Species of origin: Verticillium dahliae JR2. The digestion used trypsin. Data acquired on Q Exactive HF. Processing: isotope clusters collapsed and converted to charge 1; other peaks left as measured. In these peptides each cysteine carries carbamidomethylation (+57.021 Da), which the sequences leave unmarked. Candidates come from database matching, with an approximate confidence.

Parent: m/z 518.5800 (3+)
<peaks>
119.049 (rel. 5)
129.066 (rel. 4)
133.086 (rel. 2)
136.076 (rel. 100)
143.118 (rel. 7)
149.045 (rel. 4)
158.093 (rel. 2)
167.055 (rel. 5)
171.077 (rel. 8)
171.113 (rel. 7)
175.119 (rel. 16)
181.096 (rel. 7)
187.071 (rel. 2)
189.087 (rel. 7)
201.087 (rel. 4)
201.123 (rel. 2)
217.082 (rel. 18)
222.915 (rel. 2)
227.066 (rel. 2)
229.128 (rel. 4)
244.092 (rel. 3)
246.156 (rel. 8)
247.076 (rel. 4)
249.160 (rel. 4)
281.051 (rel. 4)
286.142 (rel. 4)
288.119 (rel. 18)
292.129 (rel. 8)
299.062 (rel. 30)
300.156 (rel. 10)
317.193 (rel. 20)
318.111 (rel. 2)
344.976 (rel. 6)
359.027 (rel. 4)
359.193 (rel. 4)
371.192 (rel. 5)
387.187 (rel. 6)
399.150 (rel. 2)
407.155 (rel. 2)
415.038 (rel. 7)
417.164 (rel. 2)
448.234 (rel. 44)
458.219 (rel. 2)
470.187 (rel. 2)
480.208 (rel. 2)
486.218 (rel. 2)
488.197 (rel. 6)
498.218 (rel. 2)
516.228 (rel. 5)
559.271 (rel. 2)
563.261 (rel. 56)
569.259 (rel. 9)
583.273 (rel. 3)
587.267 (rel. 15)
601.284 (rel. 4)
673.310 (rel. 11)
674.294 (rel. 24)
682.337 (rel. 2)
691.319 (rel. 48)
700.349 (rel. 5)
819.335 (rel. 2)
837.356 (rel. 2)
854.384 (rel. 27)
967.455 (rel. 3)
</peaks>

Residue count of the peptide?
Peptide length = 14 residues.

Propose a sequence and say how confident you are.
TDAVEALYQDMAAR - 99%

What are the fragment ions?
immonium Y (136.08), internal-AV-CO (143.12), y1-NH3 (158.09), internal-AV (171.11), y1 (175.12), internal-DA (187.07), a2 (189.09), internal-EA (201.09), b2 (217.08), y2-NH3 (229.13), internal-QD (244.09), y2 (246.16), internal-DM (247.08), internal-DAV (286.14), b3 (288.12), internal-YQ (292.13), internal-AVE (300.16), y3 (317.19), internal-DMA (318.11), a4 (359.19), internal-AVEA (371.19), b4 (387.19), internal-YQD (407.16), y4 (448.23), b5-H2O (498.22), b5 (516.23), a6 (559.27), y5 (563.26), b6-H2O (569.26), b6 (587.27), y6-H2O (673.31), y6-NH3 (674.29), b7-H2O (682.34), y6 (691.32), b7 (700.35), y7-NH3 (837.36), y7 (854.38)